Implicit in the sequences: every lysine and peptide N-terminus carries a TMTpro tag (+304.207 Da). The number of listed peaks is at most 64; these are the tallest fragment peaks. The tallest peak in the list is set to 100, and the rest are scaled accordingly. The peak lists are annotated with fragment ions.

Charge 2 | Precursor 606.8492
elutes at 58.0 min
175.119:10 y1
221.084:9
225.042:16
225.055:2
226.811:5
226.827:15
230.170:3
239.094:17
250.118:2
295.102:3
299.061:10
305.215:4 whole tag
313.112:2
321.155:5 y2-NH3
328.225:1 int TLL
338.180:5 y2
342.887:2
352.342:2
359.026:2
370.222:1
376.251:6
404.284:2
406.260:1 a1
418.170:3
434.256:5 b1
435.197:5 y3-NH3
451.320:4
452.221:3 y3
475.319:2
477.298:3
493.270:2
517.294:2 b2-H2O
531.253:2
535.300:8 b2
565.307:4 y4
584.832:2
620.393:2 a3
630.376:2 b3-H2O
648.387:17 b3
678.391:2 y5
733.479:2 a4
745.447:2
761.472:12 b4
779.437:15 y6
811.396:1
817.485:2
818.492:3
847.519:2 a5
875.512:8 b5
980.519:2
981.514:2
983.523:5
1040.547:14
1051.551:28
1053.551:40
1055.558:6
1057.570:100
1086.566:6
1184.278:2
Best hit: ETLLNYR, 0.99
PTMs: only the fixed ones; Molecular formula: C48[13C]7H90N12[15N]2O16; Calculated mass: 1211.6835 Da; Precursor mass error: +0.3 ppm; Intensity explained: 26%; Cleavages seen: 6 of 6; Stretches of unproven order: none

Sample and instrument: Proteins were subjected to digestion with trypsin. The mass spectrometer was Orbitrap Fusion Lumos.